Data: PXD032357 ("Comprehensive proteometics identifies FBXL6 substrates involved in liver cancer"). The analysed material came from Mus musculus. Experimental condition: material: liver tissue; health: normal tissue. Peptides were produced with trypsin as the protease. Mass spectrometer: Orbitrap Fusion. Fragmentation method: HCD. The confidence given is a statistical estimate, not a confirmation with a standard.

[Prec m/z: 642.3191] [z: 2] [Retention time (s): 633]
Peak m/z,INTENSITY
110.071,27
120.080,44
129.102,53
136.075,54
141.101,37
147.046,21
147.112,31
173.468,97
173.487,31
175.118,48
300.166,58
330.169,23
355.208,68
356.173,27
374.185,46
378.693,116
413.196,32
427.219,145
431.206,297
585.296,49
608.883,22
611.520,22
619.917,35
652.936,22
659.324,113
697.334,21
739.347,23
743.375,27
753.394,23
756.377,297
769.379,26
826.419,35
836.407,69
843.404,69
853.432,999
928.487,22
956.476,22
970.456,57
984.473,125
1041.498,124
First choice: K(gg)GMPPPSNWR (almost certain)
Modifications: a diglycine remnant of ubiquitin on K1
Chemical formula: C56H86N18O15S
Precursor mass error: -0.3 ppm
Matched intensity: 71%
Assignments: 175.118 y1, 300.166 b2, 330.169 y5++, 378.693 y6++, 413.196 b3-H2O, 427.219 y7++, 431.206 b3, 659.324 y5, 739.347 y6-NH3, 756.377 y6, 836.407 y7-NH3, 853.432 y7, 984.473 y8, 1041.498 y9